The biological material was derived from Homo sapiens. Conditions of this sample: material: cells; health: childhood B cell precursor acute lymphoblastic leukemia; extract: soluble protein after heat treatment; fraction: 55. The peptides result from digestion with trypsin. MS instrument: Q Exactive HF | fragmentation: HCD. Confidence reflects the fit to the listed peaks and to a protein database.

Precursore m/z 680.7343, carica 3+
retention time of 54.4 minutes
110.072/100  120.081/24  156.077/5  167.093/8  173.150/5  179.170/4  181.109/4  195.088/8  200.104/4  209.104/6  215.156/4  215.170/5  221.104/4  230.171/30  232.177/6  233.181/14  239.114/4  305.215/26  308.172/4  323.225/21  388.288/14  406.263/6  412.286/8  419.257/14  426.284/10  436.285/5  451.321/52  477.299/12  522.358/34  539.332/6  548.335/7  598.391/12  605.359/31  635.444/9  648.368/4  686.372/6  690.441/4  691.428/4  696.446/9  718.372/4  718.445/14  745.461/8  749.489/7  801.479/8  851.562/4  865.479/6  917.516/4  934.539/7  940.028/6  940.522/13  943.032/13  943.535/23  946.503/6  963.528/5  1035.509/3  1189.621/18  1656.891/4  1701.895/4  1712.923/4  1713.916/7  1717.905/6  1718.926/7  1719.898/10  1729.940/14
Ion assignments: 451.321 = y1 +K(tmtpro); 598.391 = y2 +F; 745.461 = y3 +F; 963.528 = y4 +W(diox); 1189.621 = y6 +PE; 419.257 = b1 +(tmtpro)-N; 851.562 = b2 +K(tmtpro); 426.284 = b2++; 539.332 = b4++ +PE; 648.368 = b5++ +W(diox); 946.503 = y4-NH3; 120.081 = immonium F; 305.215 = cleaved tag
Candidate: (tmtpro)-NK(tmtpro)PEW(diox)FFK(tmtpro) (confidence 90%)
Calculated monoisotopic mass: 2039.1662 Da | Share of listed intensity explained: 26% | Bonds covered: 6 of 7 | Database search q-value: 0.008 | Observed mass: 2039.181 Da